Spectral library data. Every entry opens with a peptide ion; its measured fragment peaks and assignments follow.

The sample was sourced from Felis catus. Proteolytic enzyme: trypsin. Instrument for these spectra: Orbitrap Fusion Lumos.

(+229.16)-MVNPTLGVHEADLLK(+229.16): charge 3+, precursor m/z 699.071
```
110.071 <784> (immonium H)
136.076 <121>
230.170 <452> (intact tag)
267.109 <163> (internal-HE)
356.732 <153>
361.211 <199> (b1)
376.276 <634> (y1)
377.710 <230>
386.716 <129>
392.250 <244>
428.270 <121>
453.173 <148> (internal-HEAD)
460.279 <183> (b2)
463.309 <182>
471.768 <204>
489.360 <410> (y2)
499.345 <170>
527.809 <430> (y7++)
574.323 <685> (b3)
589.832 <397> (b9++)
598.413 <213>
602.444 <536> (y3)
654.354 <329> (b10++)
678.398 <276>
693.069 <195> (prec-H2O+++)
712.455 <178>
717.471 <376> (y4)
747.386 <407> (b12++)
754.412 <151> (b5-H2O)
772.423 <351> (b5)
783.493 <132>
788.508 <773> (y5)
854.530 <131>
885.507 <253> (b6)
917.550 <723> (y6)
928.494 <155>
942.528 <999> (b7)
971.041 <123>
1041.597 <778> (b8)
1054.609 <399> (y7)
```
Chance of being right: 0.99

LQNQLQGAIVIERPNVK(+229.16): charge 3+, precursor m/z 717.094
```
225.123 <86> (b2-NH3)
226.082 <87>
230.169 <63> (intact tag)
242.150 <311> (b2)
243.109 <232> (internal-QN)
257.124 <64> (internal-QGA)
354.141 <65>
356.193 <122> (b3)
373.219 <67>
376.276 <69> (y1)
421.774 <52> (y5++)
467.225 <64> (b4-NH3)
484.249 <88> (b4)
486.297 <64> (y6++)
542.838 <107> (y7++)
592.372 <130> (y8++)
604.331 <52>
648.913 <295> (y9++)
673.397 <71>
684.431 <139> (y10++)
686.439 <183> (y4)
712.944 <999> (y11++)
768.460 <269> (y12-NH3++)
776.972 <944> (y12++)
781.964 <65>
815.997 <51>
833.515 <611> (y13++)
889.031 <139> (y14-NH3++)
897.544 <232> (y14++)
946.052 <86> (y15-NH3++)
954.564 <636> (y15++)
960.462 <98>
1010.076 <67> (y16-NH3++)
1024.079 <86>
1067.633 <58> (y7-NH3)
1084.665 <88> (y7)
1166.694 <55>
1183.732 <94> (y8)
1270.753 <52>
1424.882 <76> (y11)
```
Chance of being right: 0.99

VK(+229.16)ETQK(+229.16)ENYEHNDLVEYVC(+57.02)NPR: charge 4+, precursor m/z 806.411
```
110.071 <146> (immonium H)
178.237 <60>
230.170 <79> (intact tag)
272.171 <60> (y2)
367.135 <68> (internal-HND)
546.244 <91> (y4)
586.376 <54> (b3)
586.875 <57> (b6++)
606.669 <65>
615.668 <103> (b11+++)
616.001 <127> (b11+++ 13C)
645.312 <86> (y5)
651.395 <89> (b7++)
653.683 <65> (b12+++)
686.023 <52>
686.352 <209>
692.024 <413> (b13+++)
692.358 <999> (b13+++ 13C)
708.416 <146> (b8++)
715.046 <67>
720.388 <43>
720.721 <105>
724.045 <51>
729.718 <108> (b14+++)
763.075 <48>
775.949 <103>
789.947 <132> (b9++)
802.402 <60>
808.376 <194> (y6)
840.470 <120>
845.957 <45> (b10-NH3++)
854.468 <299> (b10++)
854.969 <361> (b10++ 13C)
937.418 <384> (y7)
958.974 <51>
1036.485 <243> (y8)
1038.031 <49>
1149.568 <89> (y9)
1264.600 <84> (y10)
1378.641 <55> (y11)
```
Chance of being right: 0.99

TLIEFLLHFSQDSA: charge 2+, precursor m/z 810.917
```
101.071 <92> (immonium Q)
110.071 <157> (immonium H)
120.081 <134> (immonium F)
136.076 <72>
177.087 <97> (y2)
187.144 <999> (a2)
199.180 <51>
203.066 <65> (internal-DS)
215.139 <717> (b2)
230.170 <82>
243.134 <116> (internal-IE)
251.150 <100> (internal-LH)
257.140 <56> (internal-HF-CO)
285.134 <182> (internal-HF)
328.223 <74> (b3)
364.235 <107> (internal-LLH)
390.202 <134> (internal-IEF)
398.218 <53> (internal-LHF)
483.306 <75>
503.287 <64> (internal-LIEF)
511.302 <88> (internal-FLLH)
586.324 <55> (b5-H2O)
604.332 <55> (b5)
612.351 <57>
615.251 <143>
622.332 <63>
630.377 <53>
640.344 <123>
658.370 <72>
717.415 <65> (b6)
728.336 <66>
753.428 <99>
778.980 <112>
787.411 <86>
791.330 <157> (y7)
904.415 <56> (y8)
988.484 <95>
1117.529 <66>
1164.563 <103> (y10)
1230.610 <50>
```
Chance of being right: 0.99

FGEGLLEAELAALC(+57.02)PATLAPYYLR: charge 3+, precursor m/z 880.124
```
120.080 <108> (immonium F)
133.043 <187> (immonium C(cam))
136.075 <64> (immonium Y)
141.102 <102> (internal-PA-CO)
169.097 <123> (internal-PA)
175.119 <111> (y1)
185.128 <54> (internal-LA)
215.139 <72> (internal-TL)
230.170 <72>
233.127 <49> (internal-PY-CO)
252.134 <195> (internal-PAT-H2O)
261.123 <87> (internal-PY)
270.145 <122> (internal-PAT)
314.171 <52> (internal-LEA)
329.128 <88> (internal-C(+57.02)PA)
424.186 <122> (internal-PYY)
537.271 <49> (internal-PYYL)
617.328 <74> (b6)
694.357 <127> (y5-NH3)
711.383 <637> (y5)
746.372 <47> (b7)
765.394 <54> (y6-NH3)
782.419 <518> (y6)
799.394 <54> (b8-H2O)
817.408 <99> (b8)
888.448 <50>
895.504 <282> (y7)
912.467 <50>
946.450 <184> (b9)
996.551 <363> (y8)
1041.520 <46> (b10-H2O)
1059.533 <98> (b10)
1067.587 <145> (y9)
1070.505 <46>
1113.539 <47>
1130.571 <74> (b11)
1146.633 <128> (y10-H2O)
1164.641 <999> (y10)
1201.614 <70> (b12)
1324.673 <124> (y11)
```
Chance of being right: 0.99